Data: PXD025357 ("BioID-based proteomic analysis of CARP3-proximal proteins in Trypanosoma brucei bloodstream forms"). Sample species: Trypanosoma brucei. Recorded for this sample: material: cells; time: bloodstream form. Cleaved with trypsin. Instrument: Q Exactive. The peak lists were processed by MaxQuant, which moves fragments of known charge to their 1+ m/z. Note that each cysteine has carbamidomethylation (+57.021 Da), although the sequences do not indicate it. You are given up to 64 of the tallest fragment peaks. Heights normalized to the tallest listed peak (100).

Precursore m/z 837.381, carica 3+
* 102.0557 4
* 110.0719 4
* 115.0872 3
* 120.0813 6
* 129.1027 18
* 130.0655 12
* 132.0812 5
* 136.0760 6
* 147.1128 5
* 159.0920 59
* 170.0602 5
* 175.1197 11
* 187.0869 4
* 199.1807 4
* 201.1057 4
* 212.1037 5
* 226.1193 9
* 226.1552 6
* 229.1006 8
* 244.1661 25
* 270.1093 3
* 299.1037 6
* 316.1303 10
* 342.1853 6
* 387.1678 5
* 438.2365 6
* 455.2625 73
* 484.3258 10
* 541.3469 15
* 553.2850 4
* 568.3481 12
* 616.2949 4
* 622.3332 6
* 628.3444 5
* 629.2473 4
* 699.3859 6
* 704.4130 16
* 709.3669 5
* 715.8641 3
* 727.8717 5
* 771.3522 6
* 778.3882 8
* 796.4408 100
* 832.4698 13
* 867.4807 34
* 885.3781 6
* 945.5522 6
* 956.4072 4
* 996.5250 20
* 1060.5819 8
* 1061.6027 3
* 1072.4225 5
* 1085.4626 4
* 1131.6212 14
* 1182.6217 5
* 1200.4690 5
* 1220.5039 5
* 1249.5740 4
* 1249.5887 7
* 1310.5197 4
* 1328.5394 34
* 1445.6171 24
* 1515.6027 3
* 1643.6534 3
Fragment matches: 102.0557 is imm(E), 129.1027 is y1-H2O, 147.1128 is y1, 159.0920 is imm(W), 201.1057 is PM-CO internal, 212.1037 is PN internal, 226.1552 is b2, 229.1006 is PM internal, 244.1661 is y2, 316.1303 is WE internal, 342.1853 is PMI internal, 387.1678 is AWE internal, 438.2365 is y4-NH3, 455.2625 is y4, 553.2850 is PMIPN internal, 568.3481 is y5, 629.2473 is b11^2+, 699.3859 is y6, 796.4408 is y7, 867.4807 is y8, 885.3781 is b7, 956.4072 is b8, 996.5250 is y9, 1085.4626 is b9, 1200.4690 is b10, 1310.5197 is b12-H2O, 1328.5394 is b12, 1643.6534 is b14
Likeliest peptide: KPEDWNDAEDGAWEAPMIPNPK
How sure: 99%
Share of listed intensity explained: 65%